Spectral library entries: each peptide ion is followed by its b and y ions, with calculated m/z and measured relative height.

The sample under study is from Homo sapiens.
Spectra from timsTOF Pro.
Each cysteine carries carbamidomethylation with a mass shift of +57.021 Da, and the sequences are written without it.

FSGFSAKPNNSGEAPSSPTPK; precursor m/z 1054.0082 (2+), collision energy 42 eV
```text
442.266  1000 <y4>
597.267  587 <b6>
725.362  714 <b7>
784.420  968 <y8>
822.414  175 <b8>
936.457  365 <b9>
1050.500  524 <b10>
1057.516  159 <y11>
1171.559  841 <y12>
1382.655  413 <y14>
1394.634  603 <b14>
```

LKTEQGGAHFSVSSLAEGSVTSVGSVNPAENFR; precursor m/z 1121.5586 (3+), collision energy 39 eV
```text
322.187  519 <y2>
436.230  651 <y3>
565.273  623 <y4>
628.325  792 <b12++>
671.841  547 <b13++>
715.357  349 <b14++>
733.363  1000 <y6>
785.415  443 <b8>
807.418  425 <b16++>
847.406  896 <y7>
871.939  302 <b17++>
900.450  623 <b18++>
943.966  462 <b19++>
946.474  642 <y8>
993.500  113 <b20++>
1033.506  330 <y9>
1044.024  736 <b21++>
1069.542  311 <b10>
1087.540  462 <b22++>
1090.528  547 <y10>
1137.074  358 <b23++>
1165.585  773 <b24++>
1189.596  472 <y11>
1209.101  321 <b25++>
1258.635  642 <b26++>
1276.628  434 <y12>
1289.630  208 <y25++>
1315.656  462 <b27++>
1377.676  462 <y13>
1476.744  311 <y14>
1594.778  236 <b32++>
```

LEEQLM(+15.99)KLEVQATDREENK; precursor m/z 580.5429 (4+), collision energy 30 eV
```text
243.134  816 <b2>
261.156  328 <y2>
338.175  523 <y5++>
372.177  448 <b3>
390.198  149 <y3>
444.728  190 <b7++>
446.212  218 <y7++>
481.731  1000 <y8++>
500.235  391 <b4>
545.760  638 <y9++>
565.792  494 <b9++>
595.294  782 <y10++>
613.319  184 <b5>
615.326  425 <b10++>
659.815  322 <y11++>
675.342  586 <y5>
716.357  316 <y12++>
760.355  121 <b6>
780.405  356 <y13++>
790.369  121 <y6>
822.911  425 <b14++>
853.923  552 <y14++>
888.450  477 <b7>
891.417  362 <y7>
910.465  443 <y15++>
962.454  437 <y8>
965.483  236 <b16++>
974.494  259 <y16++>
1001.534  195 <b8>
1090.512  339 <y9>
1189.581  494 <y10>
1318.623  241 <y11>
```

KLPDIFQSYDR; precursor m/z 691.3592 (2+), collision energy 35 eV
```text
242.186  810 <b2>
339.239  266 <b3>
540.241  1000 <y4>
928.452  671 <y7>
1043.479  772 <y8>
1140.532  709 <y9>
```

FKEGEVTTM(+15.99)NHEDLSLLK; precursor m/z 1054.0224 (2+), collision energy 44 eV
```text
405.213  495 <b3>
462.235  731 <b4>
573.397  376 <y5>
591.277  624 <b5>
688.424  1000 <y6>
690.346  462 <b6>
817.467  301 <y7>
892.441  355 <b8>
1153.519  108 <b10>
1215.604  484 <y10>
1316.651  452 <y11>
1534.648  280 <b13>
```

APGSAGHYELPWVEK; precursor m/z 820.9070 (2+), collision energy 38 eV
```text
276.155  401 <y2>
375.224  854 <y3>
384.188  268 <b5>
441.209  465 <b6>
561.303  446 <y4>
578.268  529 <b7>
658.356  1000 <y5>
741.331  433 <b8>
771.440  554 <y6>
870.374  312 <b9>
900.483  198 <y7>
983.458  542 <b10>
1063.546  198 <y8>
1200.605  146 <y9>
1257.626  274 <y10>
1266.590  357 <b12>
1328.663  166 <y11>
1365.659  70 <b13>
1472.717  134 <y13>
```